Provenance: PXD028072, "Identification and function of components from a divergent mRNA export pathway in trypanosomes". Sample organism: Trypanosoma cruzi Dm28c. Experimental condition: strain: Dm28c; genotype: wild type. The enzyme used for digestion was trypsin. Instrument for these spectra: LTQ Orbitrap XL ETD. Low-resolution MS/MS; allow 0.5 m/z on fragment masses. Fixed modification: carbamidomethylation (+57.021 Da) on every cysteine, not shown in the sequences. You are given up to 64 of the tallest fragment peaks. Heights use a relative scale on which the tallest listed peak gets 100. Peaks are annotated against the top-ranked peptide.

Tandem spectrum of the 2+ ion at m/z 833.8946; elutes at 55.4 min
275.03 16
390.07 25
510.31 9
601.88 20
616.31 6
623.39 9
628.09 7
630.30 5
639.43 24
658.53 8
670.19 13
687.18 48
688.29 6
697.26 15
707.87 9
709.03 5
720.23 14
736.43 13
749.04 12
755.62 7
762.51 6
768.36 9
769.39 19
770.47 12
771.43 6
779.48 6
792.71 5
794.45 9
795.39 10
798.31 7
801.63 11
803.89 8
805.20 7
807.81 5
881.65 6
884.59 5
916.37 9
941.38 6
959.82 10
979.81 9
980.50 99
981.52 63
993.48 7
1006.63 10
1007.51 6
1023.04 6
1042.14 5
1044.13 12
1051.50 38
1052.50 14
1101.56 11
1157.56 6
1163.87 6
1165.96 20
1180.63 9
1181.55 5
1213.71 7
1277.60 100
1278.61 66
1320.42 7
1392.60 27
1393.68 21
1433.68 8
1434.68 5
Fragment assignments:
y4: 510.31
y5: 623.39
y8: 980.50
y9: 1051.50
y10: 1180.63
y11: 1277.60
y11++: 639.43
y12: 1392.60
y12++: 697.26
b2: 275.03
b3: 390.07
b5: 616.31
b6: 687.18
b10: 1157.56
b11: 1320.42
b12: 1433.68
y11-H2O++: 630.30
b6-NH3: 670.19
b6 13C: 688.29
y8 13C: 981.52
y9 13C: 1052.50
y10 13C: 1181.55
y11 13C: 1278.61
y12 13C: 1393.68
b12 13C: 1434.68
Match: NCDPEAPLM(ox)LYISK
Confidence in the match: 0.99
Modified residues: oxidation on M9
Monoisotopic mass: 1665.7742 Da
Error: +0.2 ppm
Protein match: Elongation factor 2 (TCDM_01229, V5DRS6)
Species: Trypanosoma cruzi
Order not fixed by the main ion series: N1-C2, P7-M9, S13-K14